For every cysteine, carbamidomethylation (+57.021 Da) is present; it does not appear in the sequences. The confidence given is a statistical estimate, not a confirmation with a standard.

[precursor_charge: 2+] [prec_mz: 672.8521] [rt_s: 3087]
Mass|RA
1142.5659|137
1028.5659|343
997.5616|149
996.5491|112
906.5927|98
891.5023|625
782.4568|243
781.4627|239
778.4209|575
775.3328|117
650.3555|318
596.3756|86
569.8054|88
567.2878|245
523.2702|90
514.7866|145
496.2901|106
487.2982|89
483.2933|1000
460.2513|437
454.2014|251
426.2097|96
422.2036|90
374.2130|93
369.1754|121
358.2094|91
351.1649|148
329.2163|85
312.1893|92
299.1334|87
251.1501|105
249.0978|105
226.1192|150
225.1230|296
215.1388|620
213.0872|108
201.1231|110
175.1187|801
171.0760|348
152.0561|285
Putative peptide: STQHLQYLAQR (firm)
PTMs: none
Theoretical neutral mass: 1343.6946 Da
Protein: Peptidase, M50 family (SPO2714, Q5LPY2)
Protein positions: 330-340
Precursor neutral mass: 1343.690 Da
Order not shown by the fragments: S1-Q3, A9-Q10
Matched peaks: y1 175.1187; y7 891.5023; y6 778.4209; b2-H2O 171.0760; y8 1028.5659; y5 650.3555; b4 454.2014; b5 567.2878; y8^2 514.7866; int. HL 251.1501; a4 426.2097; y3 374.2130; y4 487.2982; b3-H2O 299.1334

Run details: The study's record names Alteromonas macleodii and Ruegeria pomeroyi DSS-3. Recorded for this sample: strain: DSS-3; material: cells; medium: acetate. Digest: trypsin. Mass spectrometer used: Orbitrap Fusion.